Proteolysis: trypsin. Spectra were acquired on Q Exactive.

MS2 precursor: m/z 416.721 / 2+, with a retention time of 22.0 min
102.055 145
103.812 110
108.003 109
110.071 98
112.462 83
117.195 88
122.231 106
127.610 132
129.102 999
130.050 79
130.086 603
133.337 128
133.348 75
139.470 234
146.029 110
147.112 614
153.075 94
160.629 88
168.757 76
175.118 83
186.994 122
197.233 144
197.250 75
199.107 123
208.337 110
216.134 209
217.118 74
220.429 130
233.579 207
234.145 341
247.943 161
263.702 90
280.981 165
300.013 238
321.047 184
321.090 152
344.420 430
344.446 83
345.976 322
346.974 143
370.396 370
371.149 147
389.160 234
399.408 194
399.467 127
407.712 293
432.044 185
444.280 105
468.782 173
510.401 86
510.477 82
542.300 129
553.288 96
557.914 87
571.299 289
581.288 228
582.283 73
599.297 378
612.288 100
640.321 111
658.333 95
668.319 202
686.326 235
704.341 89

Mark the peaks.
- 129.102: y1-H2O
- 147.112: y1
- 130.086: y1-NH3
- 599.297: b5
- 234.145: y2
- 407.712: prec-H2O^2+
- 571.299: a5
- 686.326: b6
- 389.160: b3
- 581.288: b5-H2O
- 216.134: y2-H2O
- 668.319: b6-H2O
- 371.149: b3-H2O
- 102.055: a1
- 444.280: y4
- 658.333: a6
- 217.118: y2-NH3

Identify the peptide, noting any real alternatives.
ECRPLSK
Conf.: 95%

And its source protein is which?
Small ribosomal subunit protein uS17 (rpsQ, P0AG65, Escherichia coli), residues 63 to 69.

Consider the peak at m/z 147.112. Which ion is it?
m/z 147.112 is identified as y1, representing the last residue (K), charge 1+.

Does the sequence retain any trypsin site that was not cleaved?
No missed sites.

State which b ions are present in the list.
b3, b5 and b6.